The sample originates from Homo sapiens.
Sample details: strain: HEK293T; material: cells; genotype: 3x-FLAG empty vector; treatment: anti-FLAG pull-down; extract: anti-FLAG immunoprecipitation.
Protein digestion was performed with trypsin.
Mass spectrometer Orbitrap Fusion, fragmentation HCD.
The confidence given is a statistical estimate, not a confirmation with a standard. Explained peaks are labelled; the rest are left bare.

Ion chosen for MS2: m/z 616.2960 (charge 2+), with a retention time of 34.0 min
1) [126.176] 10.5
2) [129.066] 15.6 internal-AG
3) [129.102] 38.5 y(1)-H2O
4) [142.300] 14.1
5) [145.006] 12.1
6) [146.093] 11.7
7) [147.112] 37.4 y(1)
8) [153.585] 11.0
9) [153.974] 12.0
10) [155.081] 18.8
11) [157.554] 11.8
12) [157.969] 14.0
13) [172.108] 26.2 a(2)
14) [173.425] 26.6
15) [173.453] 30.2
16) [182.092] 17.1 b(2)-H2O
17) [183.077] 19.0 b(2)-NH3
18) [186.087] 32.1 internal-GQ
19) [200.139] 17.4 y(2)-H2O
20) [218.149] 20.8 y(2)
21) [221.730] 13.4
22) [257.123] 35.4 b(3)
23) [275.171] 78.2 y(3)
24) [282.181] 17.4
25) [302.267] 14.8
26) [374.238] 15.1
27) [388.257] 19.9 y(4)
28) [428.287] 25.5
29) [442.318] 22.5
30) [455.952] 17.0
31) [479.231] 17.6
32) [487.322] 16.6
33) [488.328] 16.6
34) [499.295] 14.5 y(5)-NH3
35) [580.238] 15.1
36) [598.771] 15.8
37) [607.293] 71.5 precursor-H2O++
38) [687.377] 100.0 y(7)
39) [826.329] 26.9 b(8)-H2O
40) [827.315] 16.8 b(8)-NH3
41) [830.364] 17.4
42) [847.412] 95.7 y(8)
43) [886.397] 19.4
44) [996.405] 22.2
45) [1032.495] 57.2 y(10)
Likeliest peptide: QAGQC[+57.0215]GNQIGAK
Conf.: high, 99%
Modified residues: carbamidomethylation on C5; Theoretical neutral mass: 1230.5775 Da; Error: -0.1 ppm; Share of listed intensity explained: 63%; Cleavages seen: 8 of 11; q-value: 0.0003; Measured neutral mass: 1230.577 Da